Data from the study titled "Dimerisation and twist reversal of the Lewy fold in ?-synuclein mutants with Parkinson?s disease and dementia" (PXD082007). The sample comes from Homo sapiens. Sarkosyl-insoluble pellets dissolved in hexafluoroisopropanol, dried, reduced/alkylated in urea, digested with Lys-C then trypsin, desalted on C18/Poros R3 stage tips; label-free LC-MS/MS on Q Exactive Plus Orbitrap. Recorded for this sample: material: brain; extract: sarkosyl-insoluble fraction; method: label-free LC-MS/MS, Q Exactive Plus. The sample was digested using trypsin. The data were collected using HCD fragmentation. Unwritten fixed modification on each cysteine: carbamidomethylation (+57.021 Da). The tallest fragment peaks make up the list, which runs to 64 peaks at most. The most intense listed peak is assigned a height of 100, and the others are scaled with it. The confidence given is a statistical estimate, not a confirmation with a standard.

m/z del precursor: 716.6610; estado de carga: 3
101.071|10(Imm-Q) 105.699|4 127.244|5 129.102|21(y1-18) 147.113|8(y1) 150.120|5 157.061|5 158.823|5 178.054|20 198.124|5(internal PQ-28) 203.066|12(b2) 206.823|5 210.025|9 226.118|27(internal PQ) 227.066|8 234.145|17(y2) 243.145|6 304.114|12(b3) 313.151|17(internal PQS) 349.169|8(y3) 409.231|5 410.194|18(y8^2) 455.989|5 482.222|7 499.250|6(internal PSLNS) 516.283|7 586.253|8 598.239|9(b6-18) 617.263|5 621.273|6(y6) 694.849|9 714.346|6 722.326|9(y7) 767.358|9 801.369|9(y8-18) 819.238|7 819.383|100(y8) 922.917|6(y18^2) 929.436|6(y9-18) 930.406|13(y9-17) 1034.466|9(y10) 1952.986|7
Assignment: SDTPQSPSLNSSQPTNSADSK 0.90
PTMs: none; Molecular formula: C85H138N26O39; Theoretical neutral mass: 2146.9614 Da; Mass error: -0.1 ppm; Intensity explained: 69%; Bonds covered: 9 of 20; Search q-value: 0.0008; Taxon: Homo sapiens; Observed mass: 2146.961 Da; Residues the ladder does not order: S1-D2, P4-S11, S12-Q13, N16-A18